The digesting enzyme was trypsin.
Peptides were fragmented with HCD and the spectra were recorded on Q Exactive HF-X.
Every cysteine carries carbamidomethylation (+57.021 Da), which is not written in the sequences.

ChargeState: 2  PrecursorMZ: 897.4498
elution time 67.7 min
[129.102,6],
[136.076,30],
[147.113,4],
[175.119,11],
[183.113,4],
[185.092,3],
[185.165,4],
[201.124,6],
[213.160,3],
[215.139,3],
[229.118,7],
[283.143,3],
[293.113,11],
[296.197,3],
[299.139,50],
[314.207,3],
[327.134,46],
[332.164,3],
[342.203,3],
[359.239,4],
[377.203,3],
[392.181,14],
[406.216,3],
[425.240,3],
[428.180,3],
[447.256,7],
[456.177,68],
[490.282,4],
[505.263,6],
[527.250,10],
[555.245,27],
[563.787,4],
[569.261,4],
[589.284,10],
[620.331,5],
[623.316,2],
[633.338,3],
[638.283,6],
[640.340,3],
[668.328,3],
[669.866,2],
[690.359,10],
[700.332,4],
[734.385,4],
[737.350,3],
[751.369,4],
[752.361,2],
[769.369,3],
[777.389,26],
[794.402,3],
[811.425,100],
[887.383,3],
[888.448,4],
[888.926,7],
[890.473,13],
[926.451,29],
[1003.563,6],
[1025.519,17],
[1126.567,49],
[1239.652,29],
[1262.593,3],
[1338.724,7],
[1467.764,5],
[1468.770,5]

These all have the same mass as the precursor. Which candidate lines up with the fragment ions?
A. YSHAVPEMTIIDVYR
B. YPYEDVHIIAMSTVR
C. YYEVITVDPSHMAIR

(C)
Counting the matched b and y ions gives 1 for A, 1 for B and 19 for C.

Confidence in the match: 99%
Peak assignments:
175.119	y1 +R
359.239	y3 +AI
490.282	y4 +M
811.425	y7 +PSH
406.216	y7^2
926.451	y8 +D
1025.519	y9 +V
1126.567	y10 +T
563.787	y10^2
1239.652	y11 +I
620.331	y11^2
1338.724	y12 +V
669.866	y12^2
1467.764	y13 +E
734.385	y13^2
327.134	b2 +YY
456.177	b3 +E
555.245	b4 +V
668.328	b5 +I
794.402	y7-NH3
751.369	b6-H2O
299.139	a2
428.180	a3
527.250	a4
888.448	precursor-H2O^2
183.113	int TV-H2O
185.092	int PS
185.165	int VI-CO
201.124	int TV
213.160	int VI
215.139	int IT
229.118	int EV
293.113	int YE
296.197	int VIT-H2O
314.207	int VIT
342.203	int EVI
392.181	int YEV
505.263	int YEVI
136.076	Y immonium
1468.770	y13 M+1